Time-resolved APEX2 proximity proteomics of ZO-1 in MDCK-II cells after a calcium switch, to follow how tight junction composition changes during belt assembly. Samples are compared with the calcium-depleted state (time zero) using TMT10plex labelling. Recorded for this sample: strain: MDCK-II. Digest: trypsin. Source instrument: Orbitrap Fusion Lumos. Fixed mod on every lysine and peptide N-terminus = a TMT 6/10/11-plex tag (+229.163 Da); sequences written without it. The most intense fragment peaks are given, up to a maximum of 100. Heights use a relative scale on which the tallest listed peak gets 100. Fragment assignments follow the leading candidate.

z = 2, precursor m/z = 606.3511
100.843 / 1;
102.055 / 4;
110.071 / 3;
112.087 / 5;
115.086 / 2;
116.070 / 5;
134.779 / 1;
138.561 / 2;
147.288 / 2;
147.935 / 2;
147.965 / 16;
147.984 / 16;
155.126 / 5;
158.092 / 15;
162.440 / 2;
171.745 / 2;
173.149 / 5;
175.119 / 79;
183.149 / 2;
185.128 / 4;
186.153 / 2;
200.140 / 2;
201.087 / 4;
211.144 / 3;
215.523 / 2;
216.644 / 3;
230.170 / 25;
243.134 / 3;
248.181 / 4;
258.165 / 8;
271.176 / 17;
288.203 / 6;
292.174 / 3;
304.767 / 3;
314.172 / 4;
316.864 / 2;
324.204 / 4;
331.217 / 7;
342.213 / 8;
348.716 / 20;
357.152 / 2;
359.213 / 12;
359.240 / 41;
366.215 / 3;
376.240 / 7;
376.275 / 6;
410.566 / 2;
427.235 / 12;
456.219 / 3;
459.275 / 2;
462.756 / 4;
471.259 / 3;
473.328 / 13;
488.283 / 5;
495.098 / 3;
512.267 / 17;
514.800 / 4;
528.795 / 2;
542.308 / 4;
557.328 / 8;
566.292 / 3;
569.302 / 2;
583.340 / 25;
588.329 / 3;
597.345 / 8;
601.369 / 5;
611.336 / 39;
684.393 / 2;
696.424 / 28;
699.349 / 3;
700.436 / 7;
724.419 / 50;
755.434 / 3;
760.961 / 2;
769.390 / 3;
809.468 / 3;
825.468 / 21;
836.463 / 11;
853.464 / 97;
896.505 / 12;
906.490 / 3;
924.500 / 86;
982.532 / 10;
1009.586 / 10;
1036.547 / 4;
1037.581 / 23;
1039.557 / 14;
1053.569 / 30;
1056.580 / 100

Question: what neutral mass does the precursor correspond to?
1210.688 Da, which is the difference m/z − 1.00728 multiplied by 2.

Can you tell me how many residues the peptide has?
It has 8 residues.

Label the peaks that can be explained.
175.12  y1
288.20  y2
359.24  y3
488.28  y4
601.37  y5
700.44  y6
359.21  b1
512.27  b2
611.34  b3
724.42  b4
853.46  b5
427.24  b5(2+)
924.50  b6
462.76  b6(2+)
1037.58  b7
158.09  y1-17
271.18  y2-17
342.21  y3-17
471.26  y4-17
836.46  y7-17
906.49  b6-18
331.22  a1
583.34  a3
696.42  a4
825.47  a5
896.51  a6
1009.59  a7
597.35  parent-18(2+)
185.13  internal AL
201.09  internal EA
243.13  internal IE
314.17  internal IEA
366.22  internal H[+15.9949]VI
102.06  immonium E
110.07  immonium H
112.09  immonium R-17
230.17  tag ion

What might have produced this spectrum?
EH[+15.9949]VIEALR
Probability: 90%

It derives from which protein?
Ribosomal protein L10 like (RPL10L, A0A8C0LZJ8), residues 146 to 153 (shared; other genes: 1).

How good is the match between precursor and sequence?
The m/z should be 606.3509 in theory, so the error is +0.3 ppm.